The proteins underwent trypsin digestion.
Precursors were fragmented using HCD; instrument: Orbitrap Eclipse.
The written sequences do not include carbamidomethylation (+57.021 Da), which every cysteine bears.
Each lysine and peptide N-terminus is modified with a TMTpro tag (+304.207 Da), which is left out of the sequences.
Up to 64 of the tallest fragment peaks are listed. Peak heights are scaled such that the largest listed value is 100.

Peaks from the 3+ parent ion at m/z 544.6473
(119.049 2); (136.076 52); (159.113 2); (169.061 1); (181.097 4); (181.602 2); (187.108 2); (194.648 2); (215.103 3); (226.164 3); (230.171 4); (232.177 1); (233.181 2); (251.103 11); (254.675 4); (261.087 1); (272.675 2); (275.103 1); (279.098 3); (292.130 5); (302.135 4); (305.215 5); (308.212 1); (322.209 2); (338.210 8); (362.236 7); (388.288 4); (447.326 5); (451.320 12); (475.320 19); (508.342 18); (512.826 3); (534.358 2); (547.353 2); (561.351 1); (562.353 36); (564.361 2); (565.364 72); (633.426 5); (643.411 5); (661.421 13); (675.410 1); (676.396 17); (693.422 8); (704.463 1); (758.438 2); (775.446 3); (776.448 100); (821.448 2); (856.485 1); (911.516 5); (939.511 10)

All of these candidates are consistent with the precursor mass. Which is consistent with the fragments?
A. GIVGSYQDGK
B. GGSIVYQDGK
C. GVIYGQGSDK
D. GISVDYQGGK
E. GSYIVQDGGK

GISVDYQGGK, candidate D.

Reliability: confident
Peak annotations:
- 776.448: b5
- 565.364: y3
- 136.076: imm. Y
- 562.353: b3
- 475.320: b2
- 508.342: y2
- 676.396: y4-NH3
- 661.421: b4
- 451.320: y1
- 251.103: int DY-CO
- 939.511: b6
- 693.422: y4
- 362.236: b1
- 633.426: a4
- 305.215: tag ion
- 292.130: int YQ
- 643.411: b4-H2O
- 447.326: a2
- 911.516: a6
- 302.135: int SVD
- 254.675: y2 2+
- 215.103: int VD
- 279.098: int DY
- 226.164: y1 2+
- 187.108: int SV
- 534.358: a3
- 159.113: int SV-CO
- 758.438: b5-H2O
- 547.353: y3-H2O
- 856.485: y5
- 675.410: y4-H2O